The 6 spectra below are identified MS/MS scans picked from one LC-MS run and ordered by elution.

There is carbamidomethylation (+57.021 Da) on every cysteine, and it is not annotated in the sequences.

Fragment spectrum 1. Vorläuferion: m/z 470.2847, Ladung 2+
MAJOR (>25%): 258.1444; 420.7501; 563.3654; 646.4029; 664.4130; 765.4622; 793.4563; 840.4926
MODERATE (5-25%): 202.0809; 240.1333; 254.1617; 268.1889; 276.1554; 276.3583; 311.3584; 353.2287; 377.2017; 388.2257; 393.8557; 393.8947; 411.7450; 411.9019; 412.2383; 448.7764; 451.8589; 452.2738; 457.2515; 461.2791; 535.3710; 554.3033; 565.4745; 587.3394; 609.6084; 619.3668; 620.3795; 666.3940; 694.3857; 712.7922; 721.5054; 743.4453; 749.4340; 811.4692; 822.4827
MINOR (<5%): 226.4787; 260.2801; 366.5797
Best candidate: VPRPITEK
Match confidence: secure
Alternatives: n/a
Modified residues: none; Monoisotopic mass: 938.5549 Da
Matched peaks: internal PR 254.1617 | y(2)-H2O 258.1444 | y(2) 276.1554 | b(3) 353.2287 | y(3) 377.2017 | b(7)-H2O²⁺ 388.2257 | y(7)-H2O²⁺ 411.7450 | y(7)-NH3²⁺ 412.2383 | y(7)²⁺ 420.7501 | prec-H2O²⁺ 461.2791 | a(5) 535.3710 | b(5) 563.3654 | y(5) 587.3394 | b(6)-H2O 646.4029 | b(6) 664.4130 | internal PRPITE 694.3857 | y(6) 743.4453 | a(7) 765.4622 | b(7) 793.4563 | y(7)-H2O 822.4827 | y(7) 840.4926

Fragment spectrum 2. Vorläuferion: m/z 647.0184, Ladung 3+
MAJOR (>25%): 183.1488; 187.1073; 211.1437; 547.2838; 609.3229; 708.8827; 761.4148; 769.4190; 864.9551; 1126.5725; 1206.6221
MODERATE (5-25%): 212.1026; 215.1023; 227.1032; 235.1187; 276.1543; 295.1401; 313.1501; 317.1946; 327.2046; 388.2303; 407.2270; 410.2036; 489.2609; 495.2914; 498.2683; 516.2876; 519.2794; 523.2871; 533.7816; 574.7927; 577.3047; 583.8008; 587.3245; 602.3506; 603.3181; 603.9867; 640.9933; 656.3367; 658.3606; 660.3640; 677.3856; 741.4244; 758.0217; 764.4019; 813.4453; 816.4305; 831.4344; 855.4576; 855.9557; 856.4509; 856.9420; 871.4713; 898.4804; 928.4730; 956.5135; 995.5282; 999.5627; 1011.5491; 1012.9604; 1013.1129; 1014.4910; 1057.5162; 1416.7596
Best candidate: IPPSQPLPNPHTLPSSTR
Match confidence: secure
Alternatives: n/a
Modified residues: none; Monoisotopic mass: 1938.0323 Da
Matched peaks: a(2) 183.1488 | b(2) 211.1437 | internal PN 212.1026 | internal PH 235.1187 | internal PSQ-H2O 295.1401 | internal PSQ 313.1501 | internal PPSQ 410.2036 | y(9)-H2O²⁺ 489.2609 | a(5) 495.2914 | y(9)²⁺ 498.2683 | b(5) 523.2871 | y(5) 547.2838 | b(6)-NH3 603.3181 | y(17)³⁺ 609.3229 | y(6) 660.3640 | y(13)²⁺ 708.8827 | y(7) 761.4148 | y(14)-NH3²⁺ 764.4019 | b(8)-NH3 813.4453 | y(15)²⁺ 816.4305 | y(16)-H2O²⁺ 855.9557 | y(16)²⁺ 864.9551 | y(8) 898.4804 | y(9) 995.5282 | y(11) 1206.6221 | y(13) 1416.7596

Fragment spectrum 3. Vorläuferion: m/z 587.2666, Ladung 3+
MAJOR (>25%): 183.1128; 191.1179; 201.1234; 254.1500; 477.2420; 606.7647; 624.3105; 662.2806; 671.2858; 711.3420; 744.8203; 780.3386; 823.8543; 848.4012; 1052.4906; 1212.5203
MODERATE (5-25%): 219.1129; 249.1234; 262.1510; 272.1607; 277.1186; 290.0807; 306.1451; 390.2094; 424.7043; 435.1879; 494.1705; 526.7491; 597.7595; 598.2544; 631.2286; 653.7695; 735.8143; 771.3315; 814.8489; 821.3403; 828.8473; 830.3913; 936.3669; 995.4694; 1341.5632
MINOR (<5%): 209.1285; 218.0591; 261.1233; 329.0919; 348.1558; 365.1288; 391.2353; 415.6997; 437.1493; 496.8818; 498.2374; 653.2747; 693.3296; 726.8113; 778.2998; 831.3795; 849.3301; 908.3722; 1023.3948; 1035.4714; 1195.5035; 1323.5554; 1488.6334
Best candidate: LSAFECGFHSFSQSR
Match confidence: secure
Alternatives: n/a
Modified residues: only the fixed ones; Monoisotopic mass: 1758.7784 Da
Matched peaks: b(2)-H2O 183.1128 | internal AF-CO 191.1179 | b(2) 201.1234 | internal CG 218.0591 | internal AF 219.1129 | internal FE-CO 249.1234 | b(3)-H2O 254.1500 | y(2) 262.1510 | b(3) 272.1607 | internal FE 277.1186 | internal EC 290.0807 | internal SAF 306.1451 | internal AFE 348.1558 | internal CGF 365.1288 | y(3) 390.2094 | y(7)-H2O²⁺ 415.6997 | y(7)²⁺ 424.7043 | internal SAFE 435.1879 | internal FEC 437.1493 | y(4) 477.2420 | internal FECG 494.1705 | y(12)³⁺ 496.8818 | y(8)²⁺ 498.2374 | y(9)²⁺ 526.7491 | y(10)-H2O²⁺ 597.7595 | y(10)-NH3²⁺ 598.2544 | y(10)²⁺ 606.7647 | y(5) 624.3105 | y(11)-H2O²⁺ 662.2806 | y(11)²⁺ 671.2858 | y(6)-H2O 693.3296 | y(6) 711.3420 | y(12)-H2O²⁺ 735.8143 | y(12)²⁺ 744.8203 | y(13)-H2O²⁺ 771.3315 | y(13)²⁺ 780.3386 | y(14)-H2O²⁺ 814.8489 | y(14)²⁺ 823.8543 | y(7)-H2O 830.3913 | y(7)-NH3 831.3795 | y(7) 848.4012 | y(8) 995.4694 | y(9)-NH3 1035.4714 | y(9) 1052.4906 | y(10)-NH3 1195.5035 | y(10) 1212.5203 | y(11)-H2O 1323.5554 | y(11) 1341.5632 | y(12) 1488.6334

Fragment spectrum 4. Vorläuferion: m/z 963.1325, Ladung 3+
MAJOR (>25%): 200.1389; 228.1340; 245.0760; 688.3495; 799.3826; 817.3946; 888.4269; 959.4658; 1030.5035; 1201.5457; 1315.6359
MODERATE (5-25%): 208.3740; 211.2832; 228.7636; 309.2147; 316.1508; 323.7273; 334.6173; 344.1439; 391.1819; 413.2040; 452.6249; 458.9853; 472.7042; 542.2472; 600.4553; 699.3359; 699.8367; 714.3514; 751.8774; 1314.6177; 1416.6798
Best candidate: NIEEARPFEDLTVDEVAAAEPSIDEK
Match confidence: probable
Alternatives: n/a
Modified residues: none; Monoisotopic mass: 2886.3771 Da
Matched peaks: a(2) 200.1389 | b(2) 228.1340 | internal ED 245.0760 | internal TVD 316.1508 | internal VDE 344.1439 | y(3) 391.1819 | internal PSID 413.2040 | internal PSIDE 542.2472 | y(6) 688.3495 | b(12)-H2O²⁺ 699.3359 | b(12)-H2O²⁺+i 699.8367 | y(7)-H2O 799.3826 | y(7) 817.3946 | y(8) 888.4269 | y(9) 959.4658 | y(10) 1030.5035 | b(10) 1201.5457 | b(11) 1314.6177

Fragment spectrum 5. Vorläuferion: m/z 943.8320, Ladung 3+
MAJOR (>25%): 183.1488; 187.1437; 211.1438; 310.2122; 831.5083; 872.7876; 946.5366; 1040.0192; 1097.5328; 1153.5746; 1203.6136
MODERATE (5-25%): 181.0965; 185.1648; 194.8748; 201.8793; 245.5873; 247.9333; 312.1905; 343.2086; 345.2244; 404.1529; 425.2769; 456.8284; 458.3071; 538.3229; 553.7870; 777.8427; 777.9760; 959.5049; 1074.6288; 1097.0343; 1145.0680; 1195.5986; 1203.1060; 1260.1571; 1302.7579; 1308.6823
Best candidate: TLPIVLDCGTNNETNLKDPLYLGLR
Match confidence: probable
Alternatives: n/a
Modified residues: only the fixed ones; Monoisotopic mass: 2828.4742 Da
Matched peaks: internal LP-CO 183.1488 | a(2) 187.1437 | internal LP 211.1438 | internal PIV 310.2122 | b(3) 312.1905 | y(3) 345.2244 | b(4) 425.2769 | y(4) 458.3071 | internal PIVLD 538.3229 | y(7) 831.5083 | y(8) 946.5366 | y(17)²⁺ 959.5049 | y(9) 1074.6288 | y(19)²⁺ 1097.0343 | y(19)²⁺+i 1097.5328 | y(20)-NH3²⁺ 1145.0680 | y(20)²⁺ 1153.5746 | y(21)²⁺ 1203.1060 | y(21)²⁺+i 1203.6136

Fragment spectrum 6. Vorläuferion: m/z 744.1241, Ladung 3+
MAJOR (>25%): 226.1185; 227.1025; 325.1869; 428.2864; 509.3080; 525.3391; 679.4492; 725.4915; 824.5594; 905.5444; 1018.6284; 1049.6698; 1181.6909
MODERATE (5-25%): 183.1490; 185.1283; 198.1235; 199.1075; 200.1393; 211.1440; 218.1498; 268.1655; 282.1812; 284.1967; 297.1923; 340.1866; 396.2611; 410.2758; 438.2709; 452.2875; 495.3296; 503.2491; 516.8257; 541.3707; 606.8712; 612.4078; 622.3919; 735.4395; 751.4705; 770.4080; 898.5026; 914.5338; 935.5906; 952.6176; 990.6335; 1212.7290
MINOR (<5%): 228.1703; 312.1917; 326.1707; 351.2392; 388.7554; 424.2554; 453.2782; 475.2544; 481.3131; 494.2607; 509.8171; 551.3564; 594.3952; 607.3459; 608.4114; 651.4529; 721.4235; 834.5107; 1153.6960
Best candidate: ALVKPAVPEIYPQVLAIPIAK
Match confidence: secure
Alternatives: n/a
Modified residues: none; Monoisotopic mass: 2229.3501 Da
Matched peaks: internal IP-CO 183.1490 | b(2) 185.1283 | internal PQ-CO 198.1235 | internal PE-CO 199.1075 | y(2)-H2O 200.1393 | internal IP 211.1440 | y(2) 218.1498 | internal PQ 226.1185 | internal PE 227.1025 | internal VK 228.1703 | internal PAV 268.1655 | b(6)-NH3²⁺ 282.1812 | b(3) 284.1967 | internal KPA 297.1923 | internal PQV 325.1869 | internal VPE 326.1707 | internal PEI 340.1866 | b(8)²⁺ 388.7554 | internal VKPA 396.2611 | y(4)-H2O 410.2758 | y(4) 428.2864 | internal PQVL 438.2709 | b(9)²⁺ 453.2782 | internal PAVPE 494.2607 | internal PEIY 503.2491 | internal PQVLA 509.3080 | b(10)²⁺ 509.8171 | y(10)-NH3²⁺ 516.8257 | y(10)²⁺ 525.3391 | y(5) 541.3707 | y(11)²⁺ 606.8712 | internal PAVPEI 607.3459 | y(6) 612.4078 | internal PQVLAI 622.3919 | a(7) 651.4529 | b(7) 679.4492 | y(7) 725.4915 | y(8) 824.5594 | b(9) 905.5444 | y(9)-NH3 935.5906 | y(9) 952.6176 | a(10) 990.6335 | b(10) 1018.6284 | y(10) 1049.6698 | a(11) 1153.6960 | b(11) 1181.6909 | y(11) 1212.7290

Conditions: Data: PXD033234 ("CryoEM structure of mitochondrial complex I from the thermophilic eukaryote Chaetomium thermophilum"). Source species: Thermochaetoides thermophila. The sample: material: purified mitochondrial complex I. Proteolytic enzyme: trypsin. Acquired on Orbitrap Fusion Lumos with HCD.